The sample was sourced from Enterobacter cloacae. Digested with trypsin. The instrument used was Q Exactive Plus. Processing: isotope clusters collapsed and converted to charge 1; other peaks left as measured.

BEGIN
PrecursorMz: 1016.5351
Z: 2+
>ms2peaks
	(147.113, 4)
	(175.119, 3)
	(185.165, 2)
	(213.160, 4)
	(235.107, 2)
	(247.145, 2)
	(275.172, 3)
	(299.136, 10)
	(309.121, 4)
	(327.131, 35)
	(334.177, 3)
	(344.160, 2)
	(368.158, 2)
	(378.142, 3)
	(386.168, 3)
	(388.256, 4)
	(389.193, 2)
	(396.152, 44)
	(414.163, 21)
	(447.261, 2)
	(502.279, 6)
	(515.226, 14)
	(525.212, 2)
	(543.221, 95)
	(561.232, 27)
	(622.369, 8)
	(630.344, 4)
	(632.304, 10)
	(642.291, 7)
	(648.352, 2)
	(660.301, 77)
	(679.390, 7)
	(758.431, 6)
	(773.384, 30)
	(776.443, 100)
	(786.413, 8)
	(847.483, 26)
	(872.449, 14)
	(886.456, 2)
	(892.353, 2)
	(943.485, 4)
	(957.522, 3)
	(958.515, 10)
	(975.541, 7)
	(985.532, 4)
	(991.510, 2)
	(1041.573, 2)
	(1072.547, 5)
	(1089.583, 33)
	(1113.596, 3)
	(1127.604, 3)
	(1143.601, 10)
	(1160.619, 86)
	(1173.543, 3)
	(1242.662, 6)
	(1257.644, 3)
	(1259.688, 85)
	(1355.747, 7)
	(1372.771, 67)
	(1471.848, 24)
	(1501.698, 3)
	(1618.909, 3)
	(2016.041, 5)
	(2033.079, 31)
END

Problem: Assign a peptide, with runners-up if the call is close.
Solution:
  [-17.0265]-QGSASFVIVANQAPGPHLQK	very high

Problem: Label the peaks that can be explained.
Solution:
ion	m/z
y(1)	147.113
internal-VI-CO	185.165
internal-VI	213.160
internal-SF	235.107
internal-FV	247.145
y(2)	275.172
a(4)	299.136
b(4)-H2O	309.121
b(4)	327.131
internal-SFV	334.177
a(5)	386.168
y(3)	388.256
internal-PGPH	389.193
b(5)-H2O	396.152
b(5)	414.163
internal-SFVI	447.261
internal-PGPHL	502.279
b(6)-H2O	543.221
b(6)	561.232
y(5)	622.369
y(12)^2	630.344
a(7)	632.304
b(7)-H2O	642.291
b(7)	660.301
y(6)	679.390
b(8)	773.384
y(7)	776.443
y(8)	847.483
b(9)	872.449
b(10)	943.485
y(9)-NH3	958.515
y(9)	975.541
y(10)-NH3	1072.547
y(10)	1089.583
y(11)-NH3	1143.601
y(11)	1160.619
y(12)-NH3	1242.662
y(12)	1259.688
y(13)-NH3	1355.747
y(13)	1372.771
y(14)	1471.848
y(15)	1618.909

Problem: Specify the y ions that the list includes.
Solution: y1, y2, y3, y5, y6, y7, y8, y9, y10, y11, y12, y13, y14 and y15.

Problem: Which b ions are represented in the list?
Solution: b4, b5, b6, b7, b8, b9 and b10.